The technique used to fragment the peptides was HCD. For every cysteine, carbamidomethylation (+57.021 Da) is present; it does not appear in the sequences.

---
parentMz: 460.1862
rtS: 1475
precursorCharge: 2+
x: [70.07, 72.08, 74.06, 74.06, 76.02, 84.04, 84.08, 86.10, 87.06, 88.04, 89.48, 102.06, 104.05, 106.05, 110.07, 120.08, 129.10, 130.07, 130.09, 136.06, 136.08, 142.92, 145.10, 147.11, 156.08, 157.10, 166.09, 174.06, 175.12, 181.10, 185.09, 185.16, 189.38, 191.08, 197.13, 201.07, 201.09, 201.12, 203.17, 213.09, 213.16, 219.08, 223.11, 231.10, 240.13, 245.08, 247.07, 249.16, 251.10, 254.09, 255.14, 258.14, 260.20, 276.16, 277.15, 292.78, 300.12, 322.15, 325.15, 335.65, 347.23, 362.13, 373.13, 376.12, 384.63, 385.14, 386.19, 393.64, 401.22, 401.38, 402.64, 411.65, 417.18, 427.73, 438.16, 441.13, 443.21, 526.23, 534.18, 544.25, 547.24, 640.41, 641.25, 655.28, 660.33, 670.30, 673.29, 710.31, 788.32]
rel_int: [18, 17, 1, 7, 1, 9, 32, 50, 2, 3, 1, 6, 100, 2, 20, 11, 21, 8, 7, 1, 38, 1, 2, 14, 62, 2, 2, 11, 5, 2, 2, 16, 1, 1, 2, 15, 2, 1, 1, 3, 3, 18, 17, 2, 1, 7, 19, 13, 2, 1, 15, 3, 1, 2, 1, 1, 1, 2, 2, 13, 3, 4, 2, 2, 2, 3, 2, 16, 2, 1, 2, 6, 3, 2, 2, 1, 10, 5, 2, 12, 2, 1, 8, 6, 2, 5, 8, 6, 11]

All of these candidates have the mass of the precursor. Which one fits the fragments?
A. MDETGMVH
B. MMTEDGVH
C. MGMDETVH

Answer: A
b and y ions matched to peaks: 10 for A, 3 for B and 3 for C.

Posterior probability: 0.99
Ion assignments: {"72.08": "imm. V", "74.06": "imm. T", "84.04": "imm. E-H2O", "88.04": "imm. D", "102.06": "imm. E", "104.05": "imm. M", "110.07": "imm. H", "156.08": "y1", "213.09": "int(ET-H2O)", "219.08": "a2", "231.10": "int(ET)", "245.08": "int(DE)", "247.07": "b2", "255.14": "y2", "376.12": "b3", "386.19": "y3", "443.21": "y4", "534.18": "b5", "544.25": "y5", "655.28": "y6-H2O", "673.29": "y6", "788.32": "y7"}